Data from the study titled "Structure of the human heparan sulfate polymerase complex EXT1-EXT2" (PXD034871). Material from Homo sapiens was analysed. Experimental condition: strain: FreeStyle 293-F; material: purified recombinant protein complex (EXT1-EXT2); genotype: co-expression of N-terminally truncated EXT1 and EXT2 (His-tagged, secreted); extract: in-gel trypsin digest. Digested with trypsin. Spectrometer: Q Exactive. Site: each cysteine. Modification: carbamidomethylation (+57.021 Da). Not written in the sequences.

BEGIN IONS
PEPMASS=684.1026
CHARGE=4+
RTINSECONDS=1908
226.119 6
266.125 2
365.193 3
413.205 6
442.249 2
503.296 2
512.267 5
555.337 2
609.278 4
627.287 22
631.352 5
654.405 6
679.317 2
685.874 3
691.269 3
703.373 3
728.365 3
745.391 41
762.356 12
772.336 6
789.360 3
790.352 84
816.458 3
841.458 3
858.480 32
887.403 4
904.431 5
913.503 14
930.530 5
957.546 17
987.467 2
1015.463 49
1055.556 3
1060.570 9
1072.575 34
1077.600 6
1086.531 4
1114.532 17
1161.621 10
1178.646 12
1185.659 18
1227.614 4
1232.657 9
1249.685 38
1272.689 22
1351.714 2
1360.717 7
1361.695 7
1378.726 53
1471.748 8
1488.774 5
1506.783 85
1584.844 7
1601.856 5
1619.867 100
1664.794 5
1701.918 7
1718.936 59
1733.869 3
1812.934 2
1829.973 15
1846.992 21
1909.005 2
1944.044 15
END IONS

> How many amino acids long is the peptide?
Residues: 23.

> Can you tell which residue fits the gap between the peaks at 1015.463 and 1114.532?
Observed difference: 99.069. Matching residue: valine (V). Residue mass: 99.068.

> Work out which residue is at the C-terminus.
It is arginine (R).

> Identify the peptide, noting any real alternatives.
  HQVFDYPQVLQEATFCVVLRGAR (very strong)

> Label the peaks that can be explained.
y_8 930.530; y_9 1077.600; y_10 1178.646; y_11 1249.685; y_12 1378.726; y_13 1506.783; y_14 1619.867; y_15 1718.936; y_16 1846.992; y_17 1944.044; b_2 266.125; b_3 365.193; b_4 512.267; b_5 627.287; b_6 790.352; b_7 887.403; b_8 1015.463; b_9 1114.532; b_10 1227.614; y_4-NH3 442.249; y_5-NH3 555.337; y_6-NH3 654.405; y_8-NH3 913.503; y_9-NH3 1060.570; y_10-NH3 1161.621; y_11-NH3 1232.657; y_12-H2O 1360.717; y_12-NH3 1361.695; y_13-H2O 1488.774; y_14-H2O 1601.856; y_15-NH3 1701.918; y_16-NH3 1829.973; b_5-H2O 609.278; b_6-H2O 772.336; a_6 762.356; a_8 987.467; a_9 1086.531; int PQ 226.119

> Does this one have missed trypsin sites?
Yes; the enzyme missed 1, after R20.